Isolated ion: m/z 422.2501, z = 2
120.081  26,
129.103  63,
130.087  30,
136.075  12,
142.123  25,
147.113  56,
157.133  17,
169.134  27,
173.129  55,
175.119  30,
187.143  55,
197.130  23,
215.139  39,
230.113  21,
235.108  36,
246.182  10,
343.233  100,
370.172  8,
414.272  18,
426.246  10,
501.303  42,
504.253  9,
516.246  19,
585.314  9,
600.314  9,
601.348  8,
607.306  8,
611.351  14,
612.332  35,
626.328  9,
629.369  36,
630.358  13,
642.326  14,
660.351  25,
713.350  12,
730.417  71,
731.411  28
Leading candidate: ITQSAPVK (99%)
Mods: none | Chemical formula: C37H66N10O12 | Precursor error: -0.6 ppm | Explained intensity: 60% | Precursor neutral mass: 842.486 Da | Order not fixed by the main ion series: none
Fragment ions: y1+ (147.11), y2+ (246.18), y3+ (343.23), y4+ (414.27), y5+ (501.30), y6+ (629.37), y7+ (730.42), b2+ (215.14), y1-H2O+ (129.10), y1-NH3+ (130.09), y6-H2O+ (611.35), y6-NH3+ (612.33), b2-H2O+ (197.13), a2+ (187.14), internal TQ (230.11)

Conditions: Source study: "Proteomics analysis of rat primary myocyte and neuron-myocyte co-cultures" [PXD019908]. Organism: Rattus norvegicus. Experimental condition: material: neonatal cardiomyocyte and sympathetic neuron co-culture cells; treatment: co-culture with sympathetic stellate neurons. Protein digestion was performed with trypsin. Measured on Q Exactive.